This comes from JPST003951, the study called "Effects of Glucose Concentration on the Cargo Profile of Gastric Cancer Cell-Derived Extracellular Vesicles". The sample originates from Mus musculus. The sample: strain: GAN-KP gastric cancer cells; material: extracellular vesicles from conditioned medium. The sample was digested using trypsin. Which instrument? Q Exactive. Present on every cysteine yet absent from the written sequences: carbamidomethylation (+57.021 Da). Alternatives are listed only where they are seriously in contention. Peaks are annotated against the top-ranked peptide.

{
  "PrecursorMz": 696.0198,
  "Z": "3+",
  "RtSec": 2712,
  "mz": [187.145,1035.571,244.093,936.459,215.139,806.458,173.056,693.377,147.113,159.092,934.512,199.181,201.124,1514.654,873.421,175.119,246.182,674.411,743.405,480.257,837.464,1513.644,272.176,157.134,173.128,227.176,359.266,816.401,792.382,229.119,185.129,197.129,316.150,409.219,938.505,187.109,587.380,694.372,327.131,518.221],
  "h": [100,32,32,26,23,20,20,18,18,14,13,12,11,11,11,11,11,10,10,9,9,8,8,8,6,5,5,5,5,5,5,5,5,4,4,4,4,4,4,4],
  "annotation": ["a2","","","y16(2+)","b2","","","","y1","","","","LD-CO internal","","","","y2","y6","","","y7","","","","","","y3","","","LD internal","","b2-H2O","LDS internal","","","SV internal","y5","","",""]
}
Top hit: TLDSDRSPFETYSVELVK
Posterior probability: 90%
PTMs: none
Precursor error: +5.2 ppm
Intensity explained: 45%
Cleavages seen: 7 of 17
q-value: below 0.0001
Protein match: InaD-like protein (Patj, Q63ZW7)
Residues: 353-370